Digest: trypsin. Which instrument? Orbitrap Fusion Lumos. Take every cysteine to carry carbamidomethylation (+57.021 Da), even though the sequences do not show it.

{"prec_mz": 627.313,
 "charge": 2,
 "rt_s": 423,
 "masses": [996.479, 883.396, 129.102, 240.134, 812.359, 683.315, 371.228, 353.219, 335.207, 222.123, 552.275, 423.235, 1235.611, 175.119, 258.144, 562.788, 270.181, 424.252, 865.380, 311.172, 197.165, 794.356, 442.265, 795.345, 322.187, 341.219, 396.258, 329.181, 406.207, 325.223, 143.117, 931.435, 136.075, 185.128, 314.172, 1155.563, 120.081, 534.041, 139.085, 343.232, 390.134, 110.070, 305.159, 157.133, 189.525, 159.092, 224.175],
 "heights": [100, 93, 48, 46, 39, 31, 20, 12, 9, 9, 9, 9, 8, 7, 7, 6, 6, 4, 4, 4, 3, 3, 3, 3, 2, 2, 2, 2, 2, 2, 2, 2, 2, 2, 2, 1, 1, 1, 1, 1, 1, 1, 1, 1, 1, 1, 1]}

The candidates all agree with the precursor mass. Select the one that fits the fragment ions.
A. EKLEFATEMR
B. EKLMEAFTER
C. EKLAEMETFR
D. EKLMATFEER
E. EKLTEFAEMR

Selected: C, EKLAEMETFR. Count of matched b and y ions: 6 for A, 7 for B, 12 for C, 6 for D and 6 for E.

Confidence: high, 99%
Fragment annotation: 120.081 F immonium, 157.133 internal LA-CO, 175.119 y1, 185.128 internal LA, 240.134 b2-H2O, 258.144 b2, 305.159 y2-NH3, 314.172 internal LAE, 322.187 y2, 343.232 a3, 353.219 b3-H2O, 371.228 b3, 390.134 internal EME, 406.207 y3-NH3, 423.235 y3, 424.252 b4-H2O, 442.265 b4, 552.275 y4, 562.788 y9^2, 683.315 y5, 794.356 y6-H2O, 812.359 y6, 865.380 y7-H2O, 883.396 y7, 996.479 y8